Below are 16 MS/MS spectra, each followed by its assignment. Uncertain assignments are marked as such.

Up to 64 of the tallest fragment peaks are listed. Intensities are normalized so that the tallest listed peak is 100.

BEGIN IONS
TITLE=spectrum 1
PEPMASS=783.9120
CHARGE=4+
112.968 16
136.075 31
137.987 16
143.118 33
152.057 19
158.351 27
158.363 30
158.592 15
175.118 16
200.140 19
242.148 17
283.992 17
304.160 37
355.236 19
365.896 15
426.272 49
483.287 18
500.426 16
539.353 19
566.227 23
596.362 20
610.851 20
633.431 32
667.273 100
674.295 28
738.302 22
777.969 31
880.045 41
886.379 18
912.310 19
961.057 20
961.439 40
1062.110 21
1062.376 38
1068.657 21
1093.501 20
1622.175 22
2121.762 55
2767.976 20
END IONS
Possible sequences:
* GIIAALGPDGKPSRIVVIYTTGSQATM(+15.99)DER (very likely, 90%)
Monoisotopic mass: 3131.6285 Da
Precursor error: -3.1 ppm
Explained intensity: 39%
Organism: Escherichia coli
Observed mass: 3131.619 Da
Interpreted peaks: y5 = 667.273, b5 = 426.272, y2 = 304.160, a2 = 143.118, imm(Y) = 136.075, y4 = 566.227, y6 = 738.302, b21²⁺ = 1062.110, b19²⁺ = 961.057, b4 = 355.236, b6 = 539.353, int ALG = 242.148, y1 = 175.118

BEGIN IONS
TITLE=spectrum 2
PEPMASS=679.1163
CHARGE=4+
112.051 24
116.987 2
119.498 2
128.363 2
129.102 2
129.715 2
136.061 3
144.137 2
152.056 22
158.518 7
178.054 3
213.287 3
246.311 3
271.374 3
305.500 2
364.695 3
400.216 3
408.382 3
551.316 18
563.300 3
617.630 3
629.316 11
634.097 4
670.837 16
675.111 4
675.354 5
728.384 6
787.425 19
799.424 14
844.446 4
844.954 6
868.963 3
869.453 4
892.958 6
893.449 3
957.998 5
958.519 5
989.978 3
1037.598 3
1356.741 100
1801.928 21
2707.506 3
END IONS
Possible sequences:
* RNMINVALNNGTLQHPVKGVHTGSR (very likely, 90%)
Monoisotopic mass: 2712.4354 Da
Precursor error: +0.2 ppm
Explained intensity: 29%
Organism: Escherichia coli
Observed mass: 2712.436 Da
Interpreted peaks: y17 = 1801.928, y15²⁺ = 787.425, b7 = 799.424, b5 = 629.316, y17-NH3²⁺ = 892.958, y16²⁺ M+1 = 844.954, b6 = 728.384, y18²⁺ = 957.998, y16²⁺ = 844.446, y16³⁺ = 563.300, b7²⁺ = 400.216, b6²⁺ = 364.695, y10 = 1037.598

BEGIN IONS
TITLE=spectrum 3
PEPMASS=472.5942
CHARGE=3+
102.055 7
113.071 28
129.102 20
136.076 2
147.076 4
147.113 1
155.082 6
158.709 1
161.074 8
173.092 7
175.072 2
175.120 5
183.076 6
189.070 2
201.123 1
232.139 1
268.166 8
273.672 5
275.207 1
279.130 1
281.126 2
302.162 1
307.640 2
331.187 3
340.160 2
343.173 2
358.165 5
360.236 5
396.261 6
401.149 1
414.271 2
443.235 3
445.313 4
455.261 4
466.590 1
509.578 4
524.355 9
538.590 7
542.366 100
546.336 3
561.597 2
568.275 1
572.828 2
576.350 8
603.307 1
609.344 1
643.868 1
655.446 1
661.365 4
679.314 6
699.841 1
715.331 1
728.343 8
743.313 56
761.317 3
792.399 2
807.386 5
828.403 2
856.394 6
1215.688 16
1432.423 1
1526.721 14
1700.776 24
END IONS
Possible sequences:
* EAAM(+15.99)RGEIPGLKK (near certain, 99%)
Monoisotopic mass: 1414.7602 Da
Precursor error: +0.4 ppm
Explained intensity: 57%
Organism: Escherichia coli
Observed mass: 1414.761 Da
Interpreted peaks: y5 = 542.366, b7-H2O = 743.313, y1-H2O = 129.102, y11 = 1215.688, int IPG = 268.166, a1 = 102.055, a2 = 173.092, int PG = 155.082, int PGLK = 396.261, b8-H2O = 856.394, b2-H2O = 183.076, y4 = 445.313, b7 = 761.317, int RGE = 343.173, y10²⁺ = 572.828, b6-H2O²⁺ = 307.640, y2 = 275.207, y12²⁺ = 643.868, b5-H2O²⁺ = 279.130, y6 = 655.446, p-H2O³⁺ = 466.590, y1 = 147.113, b4-H2O = 401.149

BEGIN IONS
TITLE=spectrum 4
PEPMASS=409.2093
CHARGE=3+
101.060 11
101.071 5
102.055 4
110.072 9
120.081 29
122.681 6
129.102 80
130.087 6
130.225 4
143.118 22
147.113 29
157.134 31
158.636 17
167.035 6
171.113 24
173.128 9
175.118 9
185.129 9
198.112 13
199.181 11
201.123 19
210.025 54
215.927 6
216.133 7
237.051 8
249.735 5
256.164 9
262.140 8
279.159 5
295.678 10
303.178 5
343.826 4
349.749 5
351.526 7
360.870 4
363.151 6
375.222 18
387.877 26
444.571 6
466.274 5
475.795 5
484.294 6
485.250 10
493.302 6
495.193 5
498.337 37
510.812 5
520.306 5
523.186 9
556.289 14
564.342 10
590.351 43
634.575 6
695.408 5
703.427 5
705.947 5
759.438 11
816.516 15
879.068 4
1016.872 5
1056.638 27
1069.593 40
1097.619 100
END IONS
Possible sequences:
* M(+15.99)M(+15.99)DLISKIDK (near certain, 99%)
Monoisotopic mass: 1224.6094 Da
Precursor error: -2.7 ppm
Explained intensity: 28%
Organism: Escherichia coli
Observed mass: 1224.606 Da
Interpreted peaks: y1-H2O = 129.102, y5 = 590.351, y1 = 147.113, p-CH4SO³⁺ = 387.877, y3 = 375.222, y7 = 816.516, y5²⁺ = 295.678, b4 = 523.186, y2 = 262.140, y1-NH3 = 130.087, a4 = 495.193, y8²⁺ = 466.274, y6 = 703.427

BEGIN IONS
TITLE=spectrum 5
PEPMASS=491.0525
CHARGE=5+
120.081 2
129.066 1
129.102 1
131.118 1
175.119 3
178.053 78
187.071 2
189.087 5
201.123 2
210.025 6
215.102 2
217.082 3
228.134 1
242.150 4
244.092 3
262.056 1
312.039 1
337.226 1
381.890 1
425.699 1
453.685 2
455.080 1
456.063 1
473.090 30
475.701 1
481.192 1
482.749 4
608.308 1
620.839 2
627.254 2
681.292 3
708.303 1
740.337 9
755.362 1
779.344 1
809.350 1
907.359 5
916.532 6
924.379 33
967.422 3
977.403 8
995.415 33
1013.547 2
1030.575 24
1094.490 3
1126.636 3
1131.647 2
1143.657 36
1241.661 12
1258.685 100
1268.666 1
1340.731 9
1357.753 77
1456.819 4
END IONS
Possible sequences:
* SEQHAQGADAVVDLNNELKTRR (near certain, 99%)
Monoisotopic mass: 2450.2262 Da
Precursor error: -0.0 ppm
Explained intensity: 71%
Organism: Escherichia coli
Observed mass: 2450.226 Da
Interpreted peaks: y10 = 1258.685, y11 = 1357.753, y9 = 1143.657, b9 = 924.379, b10 = 995.415, y8 = 1030.575, y10-NH3 = 1241.661, y11-NH3 = 1340.731, b10-H2O = 977.403, y7 = 916.532, a2 = 189.087, b9-NH3 = 907.359, y12 = 1456.819, y1 = 175.119, y9-NH3 = 1126.636, a10 = 967.422, b6 = 681.292, b2 = 217.082, int NE = 244.092, b11 = 1094.490, b9-H2O²⁺ = 453.685, int VD = 215.102, y8-NH3 = 1013.547, int AD = 187.071, y10-H2O²⁺ = 620.839, int GA = 129.066, y9³⁺ = 381.890, y5²⁺ = 337.226, int LN = 228.134, b8 = 809.350

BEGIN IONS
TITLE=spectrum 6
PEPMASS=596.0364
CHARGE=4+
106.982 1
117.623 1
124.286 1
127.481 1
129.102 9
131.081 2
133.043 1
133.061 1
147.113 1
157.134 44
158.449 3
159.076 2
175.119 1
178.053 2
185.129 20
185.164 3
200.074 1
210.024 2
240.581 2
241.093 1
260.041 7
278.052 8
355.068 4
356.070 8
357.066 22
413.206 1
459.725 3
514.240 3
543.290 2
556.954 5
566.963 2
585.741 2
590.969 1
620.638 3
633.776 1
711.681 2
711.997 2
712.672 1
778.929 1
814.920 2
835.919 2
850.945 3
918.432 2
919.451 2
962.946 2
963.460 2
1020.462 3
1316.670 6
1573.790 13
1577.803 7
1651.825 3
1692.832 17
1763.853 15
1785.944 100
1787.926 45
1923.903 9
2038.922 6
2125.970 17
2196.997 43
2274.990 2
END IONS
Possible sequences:
* AIASDC(+57.02)ADGM(+15.99)TKLIFDKESHR (very likely, 90%)
Monoisotopic mass: 2380.1151 Da
Precursor error: +0.6 ppm
Explained intensity: 39%
Organism: Escherichia coli
Observed mass: 2380.116 Da
Interpreted peaks: a2 = 157.134, y19 = 2196.997, b2 = 185.129, y18 = 2125.970, y14 = 1692.832, y15 = 1763.853, y16 = 1923.903, y13 = 1577.803, y17 = 2038.922, y7²⁺ = 459.725, y7 = 918.432, imm(C(cam)) = 133.043, y1 = 175.119

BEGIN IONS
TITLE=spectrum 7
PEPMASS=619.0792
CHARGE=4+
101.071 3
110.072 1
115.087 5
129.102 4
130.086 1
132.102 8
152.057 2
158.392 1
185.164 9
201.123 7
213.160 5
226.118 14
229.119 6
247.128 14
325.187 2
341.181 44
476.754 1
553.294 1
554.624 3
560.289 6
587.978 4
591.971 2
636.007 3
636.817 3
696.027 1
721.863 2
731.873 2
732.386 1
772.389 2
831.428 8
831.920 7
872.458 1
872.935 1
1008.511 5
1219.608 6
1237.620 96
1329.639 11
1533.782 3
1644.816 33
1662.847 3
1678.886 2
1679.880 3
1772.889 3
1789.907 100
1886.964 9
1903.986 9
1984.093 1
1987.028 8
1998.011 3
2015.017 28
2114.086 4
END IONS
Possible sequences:
* KLKVYAGNEHNHAAQQPQVLDI (very likely, 90%)
Monoisotopic mass: 2472.2874 Da
Precursor error: +0.1 ppm
Explained intensity: 72%
Organism: Escherichia coli
Observed mass: 2472.288 Da
Interpreted peaks: b16 = 1789.907, b11-NH3 = 1237.620, b15-NH3 = 1644.816, b18 = 2015.017, int QP = 226.118, y2 = 247.128, int VL-CO = 185.164, b17 = 1886.964, b15²⁺ = 831.428, a18 = 1987.028, y1 = 132.102, y2-H2O = 229.119, int VL = 213.160, b19 = 2114.086, b16-NH3 = 1772.889, b15³⁺ = 554.624, b14 = 1533.782, imm(Q) = 101.071, int PQV = 325.187, b13²⁺ = 731.873, int PQVLD = 553.294, imm(H) = 110.072

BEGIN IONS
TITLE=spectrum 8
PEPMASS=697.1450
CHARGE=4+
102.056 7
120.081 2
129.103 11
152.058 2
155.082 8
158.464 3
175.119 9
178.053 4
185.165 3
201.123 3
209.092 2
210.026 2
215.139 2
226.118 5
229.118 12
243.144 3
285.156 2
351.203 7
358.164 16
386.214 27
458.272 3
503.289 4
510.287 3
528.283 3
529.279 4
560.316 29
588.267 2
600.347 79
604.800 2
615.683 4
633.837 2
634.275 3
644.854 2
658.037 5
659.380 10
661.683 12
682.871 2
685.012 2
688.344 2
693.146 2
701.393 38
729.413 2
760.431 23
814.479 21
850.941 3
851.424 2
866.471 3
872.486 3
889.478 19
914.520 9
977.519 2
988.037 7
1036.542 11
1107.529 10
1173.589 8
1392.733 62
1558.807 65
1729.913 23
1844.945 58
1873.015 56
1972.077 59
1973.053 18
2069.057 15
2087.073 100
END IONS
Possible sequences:
* GVQLHNEKDLTKPAVLEVITPTQVR (very likely, 90%)
Monoisotopic mass: 2784.5498 Da
Precursor error: +0.4 ppm
Explained intensity: 33%
Organism: Escherichia coli
Observed mass: 2784.551 Da
Interpreted peaks: y5 = 600.347, b18 = 1972.077, b17 = 1873.015, y6 = 701.393, y7 = 814.479, a2 = 129.103, y1 = 175.119, imm(E) = 102.056, y6²⁺ = 351.203, b18³⁺ = 658.037, y4 = 503.289, b16²⁺ = 872.486, y4-H2O²⁺ = 243.144, b20³⁺ = 729.413, b3 = 285.156

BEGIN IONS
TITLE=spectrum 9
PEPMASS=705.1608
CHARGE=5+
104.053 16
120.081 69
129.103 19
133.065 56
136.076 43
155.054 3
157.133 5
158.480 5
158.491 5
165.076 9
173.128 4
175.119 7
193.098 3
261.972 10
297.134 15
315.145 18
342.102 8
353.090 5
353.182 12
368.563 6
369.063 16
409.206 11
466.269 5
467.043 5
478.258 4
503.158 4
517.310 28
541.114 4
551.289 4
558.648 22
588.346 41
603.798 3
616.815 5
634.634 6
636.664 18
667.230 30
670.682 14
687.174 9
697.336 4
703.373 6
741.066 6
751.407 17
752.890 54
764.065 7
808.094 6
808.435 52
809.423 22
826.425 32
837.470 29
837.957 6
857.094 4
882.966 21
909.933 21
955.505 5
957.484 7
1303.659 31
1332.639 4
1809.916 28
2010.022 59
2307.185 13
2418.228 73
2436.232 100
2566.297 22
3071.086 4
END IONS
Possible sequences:
* GM(+15.99)LKGQESEVTGVKIHAEVPLSEMFGYATQLR (likely, 80%)
* GMLKGQESEVTGVKIHAEVPLSEM(+15.99)FGYATQLR (long shot, 10%)
Organism: Escherichia coli
Observed mass: 3520.768 Da
Interpreted peaks for the first candidate: b23 = 2436.232, b23-H2O = 2418.228, imm(F) = 120.081, b19 = 2010.022, y7 = 808.435, imm(Y) = 136.076, y5 = 588.346, y4 = 517.310, b17-NH3²⁺ = 882.966, y6 = 751.407, imm(M) = 104.053, b19³⁺ = 670.682, b22 = 2307.185, y1 = 175.119, y8 = 955.505, y8²⁺ = 478.258, b13 = 1332.639

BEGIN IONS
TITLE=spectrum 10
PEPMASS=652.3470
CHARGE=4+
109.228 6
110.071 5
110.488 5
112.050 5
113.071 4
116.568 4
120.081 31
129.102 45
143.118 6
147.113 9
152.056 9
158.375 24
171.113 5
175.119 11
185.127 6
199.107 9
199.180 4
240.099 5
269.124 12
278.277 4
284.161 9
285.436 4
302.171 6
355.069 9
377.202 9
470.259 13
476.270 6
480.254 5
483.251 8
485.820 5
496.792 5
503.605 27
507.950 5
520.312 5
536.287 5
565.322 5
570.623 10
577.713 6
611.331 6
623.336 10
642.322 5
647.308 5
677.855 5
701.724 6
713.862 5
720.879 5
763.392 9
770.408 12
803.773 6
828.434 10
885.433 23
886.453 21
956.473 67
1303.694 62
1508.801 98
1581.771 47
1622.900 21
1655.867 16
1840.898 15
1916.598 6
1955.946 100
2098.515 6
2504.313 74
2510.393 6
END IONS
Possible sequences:
* TPGNIAAIRPM(+15.99)KDGVIADFFVTEK (very likely, 90%)
Monoisotopic mass: 2605.3574 Da
Precursor error: +0.6 ppm
Explained intensity: 24%
Organism: Escherichia coli
Observed mass: 2605.359 Da
Interpreted peaks: y8 = 956.473, y1-H2O = 129.102, imm(F) = 120.081, y7 = 885.433, y6 = 770.408, y5 = 623.336, b2 = 199.107, y1 = 147.113, y3 = 377.202, b5 = 483.251, y4 = 476.270, a2 = 171.113, b14³⁺ = 480.254, b6-H2O = 536.287

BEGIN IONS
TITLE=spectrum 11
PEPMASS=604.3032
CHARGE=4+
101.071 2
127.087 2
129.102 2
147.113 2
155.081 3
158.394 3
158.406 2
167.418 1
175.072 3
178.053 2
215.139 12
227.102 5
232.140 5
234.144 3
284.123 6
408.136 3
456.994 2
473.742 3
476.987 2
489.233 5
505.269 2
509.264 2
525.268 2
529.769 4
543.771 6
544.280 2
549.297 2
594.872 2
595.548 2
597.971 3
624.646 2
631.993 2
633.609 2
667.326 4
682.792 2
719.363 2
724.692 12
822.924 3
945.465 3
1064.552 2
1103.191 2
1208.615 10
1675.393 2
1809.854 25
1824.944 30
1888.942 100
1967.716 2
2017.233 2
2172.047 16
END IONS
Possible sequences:
* ELGPEPM(+15.99)AAAYVQPSRRPTDGR (long shot, 30%)
* EQQNGWQERLQALLGRMEEV (long shot, 5%)
Observed mass: 2413.184 Da
Interpreted peaks for the first candidate: y17 = 1888.942, y17-CH4SO = 1824.944, y20 = 2172.047, y20³⁺ = 724.692, a2 = 215.139, y20⁴⁺ = 543.771, int GPE = 284.123, int PE = 227.102, y2 = 232.140, int GP = 155.081, y15²⁺ = 822.924, y16³⁺ = 597.971, int GP-CO = 127.087, imm(Q) = 101.071, y14³⁺ = 525.268

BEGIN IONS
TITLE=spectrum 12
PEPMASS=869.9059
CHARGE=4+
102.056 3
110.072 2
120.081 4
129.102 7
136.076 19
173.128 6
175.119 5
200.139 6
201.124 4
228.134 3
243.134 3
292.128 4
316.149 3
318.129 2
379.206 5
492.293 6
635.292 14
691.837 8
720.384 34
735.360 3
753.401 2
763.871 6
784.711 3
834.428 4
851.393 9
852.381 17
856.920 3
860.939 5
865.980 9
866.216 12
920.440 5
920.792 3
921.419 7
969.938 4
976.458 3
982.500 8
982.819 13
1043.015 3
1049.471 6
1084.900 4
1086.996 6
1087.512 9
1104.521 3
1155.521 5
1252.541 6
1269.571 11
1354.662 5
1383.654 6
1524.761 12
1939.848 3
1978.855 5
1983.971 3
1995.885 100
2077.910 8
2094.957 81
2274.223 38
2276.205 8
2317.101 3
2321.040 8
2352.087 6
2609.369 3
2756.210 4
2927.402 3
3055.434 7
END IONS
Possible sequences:
* LSDFKSNEYANLVGGERYEPDEENPMLGFR (very likely, 90%)
Monoisotopic mass: 3475.5990 Da
Precursor error: -1.3 ppm
Explained intensity: 59%
Organism: Escherichia coli
Observed mass: 3475.594 Da
Interpreted peaks: y17 = 1995.885, y18 = 2094.957, y6 = 720.384, imm(Y) = 136.076, b11²⁺ = 635.292, b11 = 1269.571, b12²⁺ = 691.837, y18-NH3 = 2077.910, b8 = 921.419, b11-NH3 = 1252.541, b19²⁺ = 1086.996, y4 = 492.293, a2 = 173.128, int NL-CO = 200.139, y3 = 379.206, b10 = 1155.521, y1 = 175.119, y17-NH3 = 1978.855, imm(F) = 120.081, y7 = 834.428, y16²⁺ = 969.938, b2 = 201.124, b3 = 316.149, int NL = 228.134, y19²⁺ = 1104.521, imm(E) = 102.056

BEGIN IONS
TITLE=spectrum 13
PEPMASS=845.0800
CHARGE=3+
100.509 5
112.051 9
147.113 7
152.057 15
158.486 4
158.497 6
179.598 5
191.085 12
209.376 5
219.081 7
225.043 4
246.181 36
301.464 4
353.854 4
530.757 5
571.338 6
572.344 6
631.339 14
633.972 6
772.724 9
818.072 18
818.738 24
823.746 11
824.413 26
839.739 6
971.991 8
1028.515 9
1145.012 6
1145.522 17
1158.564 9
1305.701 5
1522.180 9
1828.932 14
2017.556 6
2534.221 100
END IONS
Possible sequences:
* M(+15.99)AGMAIDGKDKGEAENEAKPIDVK (likely, 80%)
* MAGM(+15.99)AIDGKDKGEAENEAKPIDVK (long shot, 10%)
Organism: Escherichia coli
Observed mass: 2532.218 Da
Interpreted peaks for the first candidate: y2 = 246.181, a2 = 191.085, p-CH4SO³⁺ = 823.746, y19²⁺ = 1028.515, y18²⁺ = 971.991, y1 = 147.113, b2 = 219.081, y5 = 571.338

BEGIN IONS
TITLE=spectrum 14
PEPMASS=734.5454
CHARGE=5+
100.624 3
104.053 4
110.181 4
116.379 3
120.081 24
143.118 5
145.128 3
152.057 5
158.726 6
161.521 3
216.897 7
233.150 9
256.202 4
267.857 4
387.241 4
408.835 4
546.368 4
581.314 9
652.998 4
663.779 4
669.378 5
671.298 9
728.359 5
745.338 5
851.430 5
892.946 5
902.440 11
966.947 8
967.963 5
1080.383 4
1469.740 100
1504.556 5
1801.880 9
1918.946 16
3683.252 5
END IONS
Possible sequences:
* ANISVHEPRQPQDIDTMFTFSMEGNNQPTAHR (toss-up, 60%)
Observed mass: 3667.691 Da
Interpreted peaks: imm(F) = 120.081, b16 = 1801.880, y5 = 581.314, y12²⁺ = 671.298, b17²⁺ = 966.947, b13-NH3²⁺ = 728.359, b16-NH3²⁺ = 892.946, imm(M) = 104.053

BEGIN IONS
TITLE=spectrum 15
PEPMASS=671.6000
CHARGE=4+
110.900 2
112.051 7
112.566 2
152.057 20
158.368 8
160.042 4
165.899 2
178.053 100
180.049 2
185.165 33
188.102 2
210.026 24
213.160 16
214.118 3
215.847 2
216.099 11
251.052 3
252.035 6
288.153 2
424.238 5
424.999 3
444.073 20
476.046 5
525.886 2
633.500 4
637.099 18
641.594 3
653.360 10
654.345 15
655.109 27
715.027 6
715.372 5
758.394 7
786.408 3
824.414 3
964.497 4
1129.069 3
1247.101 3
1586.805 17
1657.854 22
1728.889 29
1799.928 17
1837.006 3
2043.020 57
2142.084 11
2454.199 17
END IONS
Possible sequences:
* LVNTNVDQAAAASGRVPGDSEVKQTR (very likely, 90%)
Monoisotopic mass: 2682.3685 Da
Precursor error: +0.9 ppm
Explained intensity: 45%
Organism: Escherichia coli
Observed mass: 2682.371 Da
Interpreted peaks: y20 = 2043.020, a2 = 185.165, y17 = 1728.889, y16 = 1657.854, y15 = 1586.805, y18 = 1799.928, y24-NH3 = 2454.199, b2 = 213.160, y21 = 2142.084, int NT = 216.099, y14²⁺ = 758.394, y7²⁺ = 424.238, y19²⁺ = 964.497, y24³⁺ = 824.414, int VN = 214.118, int NT-CO = 188.102

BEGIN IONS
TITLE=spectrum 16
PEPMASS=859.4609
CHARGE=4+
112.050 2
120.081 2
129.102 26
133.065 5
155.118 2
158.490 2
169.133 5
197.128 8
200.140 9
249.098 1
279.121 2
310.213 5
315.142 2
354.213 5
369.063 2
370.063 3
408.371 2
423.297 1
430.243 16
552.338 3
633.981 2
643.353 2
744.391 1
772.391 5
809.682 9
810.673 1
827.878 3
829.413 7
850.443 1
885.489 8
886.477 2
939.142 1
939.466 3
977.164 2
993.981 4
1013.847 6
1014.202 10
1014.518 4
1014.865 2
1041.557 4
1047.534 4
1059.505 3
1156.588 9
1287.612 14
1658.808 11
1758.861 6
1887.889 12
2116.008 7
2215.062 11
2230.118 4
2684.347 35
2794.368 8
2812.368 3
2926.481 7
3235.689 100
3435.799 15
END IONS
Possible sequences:
* AKPVLLEPIMKVEVETPEENTGDVIGDLSRR (very likely, 90%)
Monoisotopic mass: 3433.8127 Da
Precursor error: +0.5 ppm
Explained intensity: 53%
Organism: Escherichia coli
Observed mass: 3433.814 Da
Interpreted peaks: y29 = 3235.689, y24 = 2684.347, y17 = 1887.889, y20 = 2215.062, b2 = 200.140, int PV = 197.128, y26 = 2926.481, y15²⁺ = 829.413, y19 = 2116.008, y16 = 1758.861, y27³⁺ = 1013.847, int PV-CO = 169.133, int PVL = 310.213, y18²⁺ = 993.981, int PVLLE = 552.338, int PVLL = 423.297

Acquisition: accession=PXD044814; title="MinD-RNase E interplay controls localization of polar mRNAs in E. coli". The sample was taken from Escherichia coli. The study asks which proteins localize E. coli mRNAs to the cell poles. Polar transcripts tagged with MS2 binding sites, or an untagged binding-site control, were expressed in a minicell-producing strain. Proteins bound to MS2-GFP were pulled down from purified minicells with anti-GFP and identified by LC-MS/MS. Proteolysis: trypsin. MS instrument: Q Exactive Plus. Where isotope peaks gave a fragment's charge, it was converted to its singly charged m/z.